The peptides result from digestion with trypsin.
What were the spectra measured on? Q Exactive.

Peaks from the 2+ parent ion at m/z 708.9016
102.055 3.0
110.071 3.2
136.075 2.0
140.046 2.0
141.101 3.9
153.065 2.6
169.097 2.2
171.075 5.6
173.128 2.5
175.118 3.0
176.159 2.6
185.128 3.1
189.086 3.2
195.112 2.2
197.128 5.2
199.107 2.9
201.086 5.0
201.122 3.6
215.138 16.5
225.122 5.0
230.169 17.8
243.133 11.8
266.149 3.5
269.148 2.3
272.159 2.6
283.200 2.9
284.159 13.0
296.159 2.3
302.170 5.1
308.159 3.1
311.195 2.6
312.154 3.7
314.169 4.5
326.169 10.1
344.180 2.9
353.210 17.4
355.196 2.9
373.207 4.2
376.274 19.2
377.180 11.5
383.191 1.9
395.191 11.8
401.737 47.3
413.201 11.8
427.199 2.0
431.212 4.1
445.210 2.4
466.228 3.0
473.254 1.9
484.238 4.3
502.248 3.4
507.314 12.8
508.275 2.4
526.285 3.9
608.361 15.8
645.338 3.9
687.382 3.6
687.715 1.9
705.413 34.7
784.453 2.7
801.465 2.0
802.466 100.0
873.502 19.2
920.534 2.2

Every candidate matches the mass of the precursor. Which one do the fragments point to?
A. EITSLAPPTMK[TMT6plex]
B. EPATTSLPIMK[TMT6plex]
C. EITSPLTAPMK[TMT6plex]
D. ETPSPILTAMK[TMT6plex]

Choice A, EITSLAPPTMK[TMT6plex].

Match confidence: 99%
Fragment ions: 376.274 = y1, 507.314 = y2, 608.361 = y3, 705.413 = y4, 802.466 = y5, 401.737 = y5++, 873.502 = y6, 243.133 = b2, 344.180 = b3, 431.212 = b4, 784.453 = y5-H2O, 225.122 = b2-H2O, 326.169 = b3-H2O, 413.201 = b4-H2O, 526.285 = b5-H2O, 102.055 = a1, 215.138 = a2, 141.101 = int(AP-CO), 169.097 = int(AP), 171.075 = int(TS-H2O), 173.128 = int(SL-CO), 185.128 = int(LA), 189.086 = int(TS), 195.112 = int(PP), 199.107 = int(PT), 201.122 = int(SL), 266.149 = int(APP), 272.159 = int(SLA), 284.159 = int(ITS-H2O), 296.159 = int(PPT), 302.170 = int(ITS), 373.207 = int(TSLA), 427.199 = int(PPTM), 230.169 = whole tag